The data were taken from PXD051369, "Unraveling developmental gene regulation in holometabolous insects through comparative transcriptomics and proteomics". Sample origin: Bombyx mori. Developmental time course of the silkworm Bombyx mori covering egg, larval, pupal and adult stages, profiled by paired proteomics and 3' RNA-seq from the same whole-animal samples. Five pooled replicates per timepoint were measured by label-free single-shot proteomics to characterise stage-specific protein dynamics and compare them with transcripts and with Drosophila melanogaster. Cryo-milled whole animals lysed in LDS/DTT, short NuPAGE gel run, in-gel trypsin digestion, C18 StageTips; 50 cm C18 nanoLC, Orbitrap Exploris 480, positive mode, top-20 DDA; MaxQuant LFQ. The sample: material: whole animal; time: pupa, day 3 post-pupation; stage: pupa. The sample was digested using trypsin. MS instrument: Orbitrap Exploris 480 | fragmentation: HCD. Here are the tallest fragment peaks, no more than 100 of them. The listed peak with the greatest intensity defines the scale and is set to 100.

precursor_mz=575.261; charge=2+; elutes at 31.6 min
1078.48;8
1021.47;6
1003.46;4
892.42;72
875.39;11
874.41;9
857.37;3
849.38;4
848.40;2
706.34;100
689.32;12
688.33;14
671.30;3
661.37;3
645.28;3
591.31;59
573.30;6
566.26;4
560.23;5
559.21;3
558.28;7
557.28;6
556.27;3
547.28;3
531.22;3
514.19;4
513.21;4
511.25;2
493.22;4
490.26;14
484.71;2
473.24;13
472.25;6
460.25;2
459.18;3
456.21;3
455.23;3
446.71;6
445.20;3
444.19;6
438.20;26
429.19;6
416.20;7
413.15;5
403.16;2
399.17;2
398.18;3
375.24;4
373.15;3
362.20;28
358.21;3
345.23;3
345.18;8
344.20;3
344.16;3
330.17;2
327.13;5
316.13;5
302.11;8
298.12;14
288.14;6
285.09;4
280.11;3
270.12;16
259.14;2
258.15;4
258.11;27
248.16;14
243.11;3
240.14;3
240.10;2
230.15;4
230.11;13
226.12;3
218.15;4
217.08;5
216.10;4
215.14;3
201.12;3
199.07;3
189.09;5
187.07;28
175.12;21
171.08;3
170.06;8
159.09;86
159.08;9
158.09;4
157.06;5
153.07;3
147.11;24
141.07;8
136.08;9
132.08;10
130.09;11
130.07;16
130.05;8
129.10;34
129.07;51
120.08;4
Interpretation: AGEWDTQNTK
Chance of being right: 99%
Close rivals: none in contention
Modifications: none
Calculated monoisotopic mass: 1148.5098 Da
Bond coverage: 9 of 9
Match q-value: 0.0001
Taxon: Bombyx mori
Observed mass: 1148.507 Da
Peaks accounted for: y1 +K (147.11), y2 +T (248.16), y3 +N (362.20), y4 +Q (490.26), y5 +T (591.31), y6 +D (706.34), y7 +W (892.42), y7^2+ (446.71), y8 +E (1021.47), y9 +G (1078.48), b2 +AG (129.07), b3 +E (258.11), b4 +W (444.19), y1-H2O (129.10), y1-NH3 (130.09), y2-H2O (230.15), y3-NH3 (345.18), y4-H2O (472.25), y4-NH3 (473.24), y5-H2O (573.30), y6-H2O (688.33), y6-NH3 (689.32), y7-H2O (874.41), y7-NH3 (875.39), y7-NH3^2+ (438.20), y8-H2O (1003.46), b3-H2O (240.10), a3 (230.11), a4 (416.20), p-H2O^2+ (566.26), internal GE-CO (159.08), internal GE (187.07), internal DT-CO (189.09), internal DT-H2O (199.07), internal NT (216.10), internal DT (217.08), internal QN (243.11), internal EW-CO (288.14), internal EW-H2O (298.12), internal WD (302.11), internal EW (316.13), internal TQN (344.16), internal WDT (403.16), internal DTQN (459.18), internal WDTQ (531.22), immonium W (159.09)